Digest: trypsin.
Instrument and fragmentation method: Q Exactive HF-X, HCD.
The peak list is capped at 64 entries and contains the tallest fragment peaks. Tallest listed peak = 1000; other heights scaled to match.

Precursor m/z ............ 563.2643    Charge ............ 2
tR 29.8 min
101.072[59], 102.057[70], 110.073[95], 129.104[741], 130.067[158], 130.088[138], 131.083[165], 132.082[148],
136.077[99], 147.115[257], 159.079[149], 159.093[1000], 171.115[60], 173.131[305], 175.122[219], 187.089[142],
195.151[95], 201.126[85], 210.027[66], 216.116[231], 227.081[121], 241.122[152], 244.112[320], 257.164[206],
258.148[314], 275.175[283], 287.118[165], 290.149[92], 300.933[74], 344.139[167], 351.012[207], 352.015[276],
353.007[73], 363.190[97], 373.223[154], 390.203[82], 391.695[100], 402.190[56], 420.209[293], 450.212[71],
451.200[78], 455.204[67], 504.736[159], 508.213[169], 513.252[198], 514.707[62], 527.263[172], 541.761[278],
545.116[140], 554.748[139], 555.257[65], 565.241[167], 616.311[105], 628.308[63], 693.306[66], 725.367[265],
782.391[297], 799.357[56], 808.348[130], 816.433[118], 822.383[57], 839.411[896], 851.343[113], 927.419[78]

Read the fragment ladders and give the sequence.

The neutral mass is 1124.514 Da for the 2+ precursor at m/z 563.2643.

From a start of water plus a proton (19.018), the y ions read from the C-terminal end:
y1 147.115: +128.097 = K
y2 275.175: +128.060 = Q
y3 390.203: +115.028 = D
y4 527.263: +137.060 = H
y5 628.308: +101.045 = T
y6 725.367: +97.059 = P
y7 782.391: +57.024 = G
y8 839.411: +57.020 = G
Between the last y ion and the whole peptide (MH+): 286.11 = a gap of unknown composition

b series, read from the N-terminus, beginning at a proton (1.007):
b 287.118: +286.111 = a gap of unknown composition
b 344.139: +57.021 = G

Combined: (286.111 Da)GGPTHDQK. These steps give only the mass of each gap.

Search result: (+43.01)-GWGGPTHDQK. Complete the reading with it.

- (+43.01)-GW: calculated 286.107, observed 286.111
The whole peptide comes to 1124.500 Da, against 1124.514 measured.

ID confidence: good
Matched peaks: immonium Q = 101.072 | immonium H = 110.073 | y1-H2O = 129.104 | y1-NH3 = 130.088 | y1 = 147.115 | immonium W = 159.093 | WG-CO internal = 216.116 | WG internal = 244.112 | y2-H2O = 257.164 | y2-NH3 = 258.148 | y2 = 275.175 | b2 = 287.118 | b3 = 344.139 | y6^2 = 363.190 | y3 = 390.203 | y7^2 = 391.695 | y8^2 = 420.209 | PTHD internal = 451.200 | y9-NH3^2 = 504.736 | y9^2 = 513.252 | y4 = 527.263 | precursor-NH3^2 = 554.748 | y5 = 628.308 | y6 = 725.367 | y7 = 782.391 | y8-NH3 = 822.383 | y8 = 839.411